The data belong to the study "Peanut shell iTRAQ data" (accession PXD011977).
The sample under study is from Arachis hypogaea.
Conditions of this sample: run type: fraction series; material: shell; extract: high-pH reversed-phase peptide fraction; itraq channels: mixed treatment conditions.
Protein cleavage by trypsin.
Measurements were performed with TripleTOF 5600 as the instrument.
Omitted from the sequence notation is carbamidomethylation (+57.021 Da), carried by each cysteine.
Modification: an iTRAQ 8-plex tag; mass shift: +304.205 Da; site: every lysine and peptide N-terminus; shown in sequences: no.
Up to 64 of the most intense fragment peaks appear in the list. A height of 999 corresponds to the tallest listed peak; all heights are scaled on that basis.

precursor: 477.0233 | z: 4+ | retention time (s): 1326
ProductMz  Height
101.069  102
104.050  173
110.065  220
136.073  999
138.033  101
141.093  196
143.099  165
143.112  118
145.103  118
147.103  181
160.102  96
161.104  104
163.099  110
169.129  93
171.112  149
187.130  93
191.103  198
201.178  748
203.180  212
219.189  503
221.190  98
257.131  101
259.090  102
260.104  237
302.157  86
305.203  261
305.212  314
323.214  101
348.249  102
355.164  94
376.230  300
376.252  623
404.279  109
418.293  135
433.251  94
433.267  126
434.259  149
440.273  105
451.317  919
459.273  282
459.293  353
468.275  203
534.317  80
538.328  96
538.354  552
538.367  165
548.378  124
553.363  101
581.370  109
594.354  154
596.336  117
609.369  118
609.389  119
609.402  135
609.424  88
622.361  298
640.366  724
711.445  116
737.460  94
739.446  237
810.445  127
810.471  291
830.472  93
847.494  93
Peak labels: {"451.317": "y1", "640.366": "b3", "376.252": "b1", "538.354": "y2", "459.293": "b2-H2O", "305.212": "cleaved tag", "622.361": "b3-H2O", "810.471": "b5", "305.203": "y3²⁺", "739.446": "b4", "104.050": "imm. M", "609.389": "y3", "348.249": "a1", "737.460": "y4", "433.251": "y5²⁺", "847.494": "y5-H2O", "302.157": "AVM internal"}
Likeliest peptide: ATYVAVMQQASK 99%
Elemental formula: C70[13C]14H141N21[15N]2O24S | Precursor error: -0.5 ppm | Intensity explained: 39% | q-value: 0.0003 | Observed mass: 1904.064 Da | Residues whose order the peaks leave open: T2-Y3, V6-M7